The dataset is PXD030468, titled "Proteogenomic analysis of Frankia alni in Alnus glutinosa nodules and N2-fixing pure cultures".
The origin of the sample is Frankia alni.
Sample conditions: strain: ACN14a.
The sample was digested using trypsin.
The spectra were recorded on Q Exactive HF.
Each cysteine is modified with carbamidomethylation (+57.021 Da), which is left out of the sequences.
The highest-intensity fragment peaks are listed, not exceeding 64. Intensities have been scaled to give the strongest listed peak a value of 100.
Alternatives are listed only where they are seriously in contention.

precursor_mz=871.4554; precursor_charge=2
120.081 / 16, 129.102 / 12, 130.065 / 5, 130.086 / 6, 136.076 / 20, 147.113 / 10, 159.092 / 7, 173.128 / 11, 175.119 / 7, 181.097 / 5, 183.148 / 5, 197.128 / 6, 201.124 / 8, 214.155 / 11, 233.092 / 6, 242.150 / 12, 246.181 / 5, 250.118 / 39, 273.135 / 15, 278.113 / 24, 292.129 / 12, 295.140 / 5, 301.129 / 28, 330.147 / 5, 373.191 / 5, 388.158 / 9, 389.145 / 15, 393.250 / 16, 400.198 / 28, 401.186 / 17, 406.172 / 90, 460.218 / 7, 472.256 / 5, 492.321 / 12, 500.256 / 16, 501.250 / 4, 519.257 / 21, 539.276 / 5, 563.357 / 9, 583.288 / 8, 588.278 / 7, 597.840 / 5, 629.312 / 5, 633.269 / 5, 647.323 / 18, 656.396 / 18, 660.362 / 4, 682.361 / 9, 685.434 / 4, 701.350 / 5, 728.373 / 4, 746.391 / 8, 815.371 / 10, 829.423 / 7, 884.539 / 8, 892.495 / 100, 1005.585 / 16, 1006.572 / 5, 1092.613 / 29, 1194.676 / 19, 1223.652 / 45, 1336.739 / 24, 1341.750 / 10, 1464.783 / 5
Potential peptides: {"NYQIMSIPTMAVFVK": 0.99}
Theoretical neutral mass: 1740.8943 Da | Intensity explained: 71% | Cleavages seen: 11 of 14 | Protein match: Thioredoxin (trxA, Q0RAP5) | Observed mass: 1740.896 Da | Order taken from the database: N1-Y2, P8-M10
Fragment assignments: 147.11 = y1, 246.18 = y2, 393.25 = y3, 492.32 = y4, 563.36 = y5, 892.50 = y8, 1005.59 = y9, 1092.61 = y10, 1223.65 = y11, 1336.74 = y12, 278.11 = b2, 406.17 = b3, 519.26 = b4, 129.10 = y1-18, 130.09 = y1-17, 660.36 = y12-17^2, 388.16 = b3-18, 389.15 = b3-17, 501.25 = b4-18, 633.27 = b5-17, 250.12 = a2, 173.13 = internal SI-28, 201.12 = internal SI, 214.16 = internal QI-28, 242.15 = internal QI, 292.13 = internal YQ, 330.15 = internal PTM, 373.19 = internal QIM, 401.19 = internal PTMA, 500.26 = internal PTMAV, 647.32 = internal PTMAVF, 120.08 = imm. F, 136.08 = imm. Y